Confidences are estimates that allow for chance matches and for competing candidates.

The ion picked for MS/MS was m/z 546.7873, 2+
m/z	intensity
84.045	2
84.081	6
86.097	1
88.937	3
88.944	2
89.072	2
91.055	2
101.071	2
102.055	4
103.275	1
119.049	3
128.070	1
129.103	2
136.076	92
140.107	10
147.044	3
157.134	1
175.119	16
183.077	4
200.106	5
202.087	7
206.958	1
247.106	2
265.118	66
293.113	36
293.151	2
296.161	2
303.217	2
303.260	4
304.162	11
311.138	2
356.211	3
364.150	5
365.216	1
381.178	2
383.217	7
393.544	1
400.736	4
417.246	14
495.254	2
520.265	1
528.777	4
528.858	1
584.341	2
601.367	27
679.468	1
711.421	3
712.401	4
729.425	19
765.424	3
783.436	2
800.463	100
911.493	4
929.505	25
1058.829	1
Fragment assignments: y1 at 175.119, y2 at 304.162, y3 at 417.246, y4 at 601.367, y5 at 729.425, y5(2+) at 365.216, y6 at 800.463, y6(2+) at 400.736, y7 at 929.505, b2 at 293.113, b3 at 364.150, y4-NH3 at 584.341, y5-H2O at 711.421, y5-NH3 at 712.401, y5-H2O(2+) at 356.211, y6-NH3 at 783.436, y7-H2O at 911.493, a2 at 265.118, Imm-E-H2O at 84.045, Imm-L/I at 86.097, Imm-Q at 101.071, Imm-E at 102.055, Imm-Y at 136.076
Candidate sequences:
* YEAQK(+56.03)LER - fairly confident
Calculated monoisotopic mass: 1091.5611 Da
Intensity explained: 83%
Organism: Homo sapiens
Order not fixed by the main ion series: none

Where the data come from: Species: Homo sapiens. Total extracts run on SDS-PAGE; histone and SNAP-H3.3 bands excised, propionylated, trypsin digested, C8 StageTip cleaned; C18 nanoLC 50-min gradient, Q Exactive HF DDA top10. Conditions of this sample: strain: U2OS; material: cells (histone gel bands from total extract). Digested with trypsin. MS instrument: Q Exactive HF | fragmentation: HCD.